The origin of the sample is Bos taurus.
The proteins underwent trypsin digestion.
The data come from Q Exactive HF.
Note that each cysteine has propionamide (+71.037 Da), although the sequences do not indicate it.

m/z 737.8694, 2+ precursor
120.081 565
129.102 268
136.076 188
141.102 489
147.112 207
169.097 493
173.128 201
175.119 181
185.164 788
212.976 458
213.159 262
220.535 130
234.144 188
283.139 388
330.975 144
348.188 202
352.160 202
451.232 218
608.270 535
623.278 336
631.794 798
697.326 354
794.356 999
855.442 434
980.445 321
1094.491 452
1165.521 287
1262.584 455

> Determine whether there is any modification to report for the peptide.
No, none to report.

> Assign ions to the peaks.
147.112 y1, 234.144 y2, 348.188 y3, 608.270 y5, 794.356 y6, 980.445 y8, 1094.491 y9, 1165.521 y10, 1262.584 y11, 631.794 y11 2+, 213.159 b2, 129.102 y1-H2O, 623.278 y11-NH3 2+, 185.164 a2, 141.102 internal PA-CO, 169.097 internal PA, 283.139 internal PAN

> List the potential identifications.
VLPANSVWMENSK (99%)

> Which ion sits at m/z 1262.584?
m/z 1262.584 is identified as y11, representing the last 11 residues (PANSVWMENSK), charge 1+.

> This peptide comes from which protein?
Acyl-coenzyme A thioesterase 9, mitochondrial (ACOT9, Q3SWX2), residues 278 to 290.

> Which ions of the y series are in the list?
y1, y2, y3, y5, y6, y8, y9, y10 and y11.

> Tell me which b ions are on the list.
b2.